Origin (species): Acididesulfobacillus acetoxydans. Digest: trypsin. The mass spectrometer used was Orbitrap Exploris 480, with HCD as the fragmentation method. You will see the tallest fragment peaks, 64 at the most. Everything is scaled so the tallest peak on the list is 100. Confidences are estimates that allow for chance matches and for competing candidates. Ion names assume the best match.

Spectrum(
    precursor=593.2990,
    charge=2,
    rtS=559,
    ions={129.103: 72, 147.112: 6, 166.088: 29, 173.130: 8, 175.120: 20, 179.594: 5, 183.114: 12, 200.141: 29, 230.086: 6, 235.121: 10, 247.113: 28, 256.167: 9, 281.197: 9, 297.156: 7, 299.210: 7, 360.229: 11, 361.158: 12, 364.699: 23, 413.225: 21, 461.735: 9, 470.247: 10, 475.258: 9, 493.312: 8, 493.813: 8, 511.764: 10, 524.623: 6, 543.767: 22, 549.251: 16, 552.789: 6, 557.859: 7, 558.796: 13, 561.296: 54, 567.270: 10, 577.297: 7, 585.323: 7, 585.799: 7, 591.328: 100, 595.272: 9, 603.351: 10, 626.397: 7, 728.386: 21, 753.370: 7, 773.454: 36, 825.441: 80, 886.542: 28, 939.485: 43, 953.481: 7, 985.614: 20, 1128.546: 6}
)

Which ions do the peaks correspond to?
{"y1 +R": 175.120, "y5": 591.328, "y6 +H": 728.386, "y6^2": 364.699, "y7 +P": 825.441, "y7^2": 413.225, "y8 +N": 939.485, "y8^2": 470.247, "y9^2 +M(ox)": 543.767, "b2 +VM(ox)": 247.113, "b3 +N": 361.158, "b5 +PH": 595.272, "y8-NH3^2": 461.735, "y9-CH4SO^2": 511.764, "b2-CH4SO": 183.114, "b3-CH4SO": 297.156, "parent-CH4SO^2": 561.296, "int. PH": 235.121}

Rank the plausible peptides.
VM(ox)NPHPFTAR - high, 99%
Probably co-isolated: AKVLGIKDVNK (2+, m/z 592.88): y1 147.112, b2 200.141, b3 299.210, y3 360.229, y5 603.351, y7 773.454, y8 886.542, y9 985.614